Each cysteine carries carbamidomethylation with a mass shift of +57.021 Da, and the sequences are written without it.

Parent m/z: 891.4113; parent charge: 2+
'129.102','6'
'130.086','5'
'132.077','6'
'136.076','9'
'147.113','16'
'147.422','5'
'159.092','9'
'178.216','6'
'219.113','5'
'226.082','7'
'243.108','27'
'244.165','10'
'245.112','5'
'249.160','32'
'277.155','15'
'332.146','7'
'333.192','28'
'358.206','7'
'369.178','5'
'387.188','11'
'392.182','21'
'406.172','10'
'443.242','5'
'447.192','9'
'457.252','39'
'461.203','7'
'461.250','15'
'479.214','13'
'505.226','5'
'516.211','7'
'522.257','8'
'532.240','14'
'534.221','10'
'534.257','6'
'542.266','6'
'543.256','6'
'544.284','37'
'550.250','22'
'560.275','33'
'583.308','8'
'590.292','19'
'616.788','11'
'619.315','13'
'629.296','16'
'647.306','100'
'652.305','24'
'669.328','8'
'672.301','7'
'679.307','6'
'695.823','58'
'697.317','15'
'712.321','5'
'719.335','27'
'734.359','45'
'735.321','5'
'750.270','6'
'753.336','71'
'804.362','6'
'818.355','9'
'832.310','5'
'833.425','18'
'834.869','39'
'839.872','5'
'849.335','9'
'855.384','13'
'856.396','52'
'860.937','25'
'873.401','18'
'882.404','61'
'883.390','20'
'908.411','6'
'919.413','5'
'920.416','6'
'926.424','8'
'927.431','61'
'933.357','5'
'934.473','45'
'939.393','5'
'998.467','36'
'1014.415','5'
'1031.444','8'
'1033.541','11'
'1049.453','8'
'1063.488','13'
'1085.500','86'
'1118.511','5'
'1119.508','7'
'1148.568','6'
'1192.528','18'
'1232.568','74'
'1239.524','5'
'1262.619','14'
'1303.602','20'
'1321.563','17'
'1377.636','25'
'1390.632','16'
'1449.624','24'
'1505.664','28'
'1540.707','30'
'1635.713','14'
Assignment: LYDSAFSAAHEEQWK, probability 0.99
Modified residues: none; Formula: C81H112N20O26; Intensity explained: 59%; Cleavages seen: 14 of 14; Neutral mass: 1780.808 Da; Residues the ladder does not order: none
Marked peaks:
m/z 147.113: y_1
m/z 333.192: y_2
m/z 461.250: y_3
m/z 590.292: y_4
m/z 719.335: y_5
m/z 856.396: y_6
m/z 927.431: y_7
m/z 998.467: y_8
m/z 1085.500: y_9
m/z 543.256: y_9^2
m/z 1232.568: y_10
m/z 616.788: y_10^2
m/z 1303.602: y_11
m/z 652.305: y_11^2
m/z 1390.632: y_12
m/z 695.823: y_12^2
m/z 1505.664: y_13
m/z 753.336: y_13^2
m/z 834.869: y_14^2
m/z 277.155: b_2
m/z 392.182: b_3
m/z 479.214: b_4
m/z 550.250: b_5
m/z 697.317: b_6
m/z 855.384: b_8
m/z 926.424: b_9
m/z 1063.488: b_10
m/z 532.240: b_10^2
m/z 1192.528: b_11
m/z 1321.563: b_12
m/z 1449.624: b_13
m/z 1635.713: b_14
m/z 818.355: b_14^2
m/z 129.102: y_1-H2O
m/z 130.086: y_1-NH3
m/z 443.242: y_3-H2O
m/z 461.203: b_4-H2O
m/z 679.307: b_6-H2O
m/z 908.411: b_9-H2O
m/z 249.160: a_2
m/z 522.257: a_5
m/z 669.328: a_6
m/z 882.404: precursor-H2O^2
m/z 219.113: int. AF
m/z 136.076: imm Y
m/z 159.092: imm W

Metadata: Sample conditions: run type: standard. Dissociation method: HCD. Source: synthetic peptides.